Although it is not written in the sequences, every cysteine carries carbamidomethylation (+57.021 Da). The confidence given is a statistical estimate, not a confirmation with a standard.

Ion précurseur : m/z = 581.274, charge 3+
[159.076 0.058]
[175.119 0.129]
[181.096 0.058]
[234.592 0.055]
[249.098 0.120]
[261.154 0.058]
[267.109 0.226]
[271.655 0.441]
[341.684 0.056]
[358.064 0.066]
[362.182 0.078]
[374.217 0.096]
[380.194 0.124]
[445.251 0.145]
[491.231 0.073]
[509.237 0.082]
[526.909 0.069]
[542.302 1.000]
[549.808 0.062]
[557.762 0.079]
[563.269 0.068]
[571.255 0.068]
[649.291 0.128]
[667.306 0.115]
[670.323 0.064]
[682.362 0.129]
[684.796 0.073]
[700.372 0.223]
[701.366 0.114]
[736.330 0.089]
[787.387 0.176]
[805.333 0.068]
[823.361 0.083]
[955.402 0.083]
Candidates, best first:
1. EHLESASSNSGTPAAQR: 99%
Modifications: none; Chemical formula: C69H112N24O29; Share of listed intensity explained: 78%; Residues the ladder does not order: E1-H2, S5-A6, S7-N9, G11-T12, A15-Q16
Fragment ions: [(159.076, "int SA"), (175.119, "y1"), (249.098, "b2-18"), (267.109, "b2"), (271.655, "y5^2+"), (341.684, "y7-18^2+"), (362.182, "b3-18"), (374.217, "y3"), (380.194, "b3"), (445.251, "y4"), (491.231, "b4-18"), (509.237, "b4"), (542.302, "y5"), (649.291, "b13^2+"), (667.306, "b6"), (682.362, "y7-18"), (684.796, "b14^2+"), (700.372, "y7"), (736.330, "b7-18"), (823.361, "b8-18"), (955.402, "b9")]

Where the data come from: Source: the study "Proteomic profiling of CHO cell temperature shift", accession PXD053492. Sample from Cricetulus griseus. Sample conditions: strain: CHO-K1 (monoclonal antibody producing); material: cells; medium: SFM-II; treatment: 37 °C (no shift). Enzymatic digestion was performed using trypsin. How were the spectra acquired? On Orbitrap Eclipse, using HCD.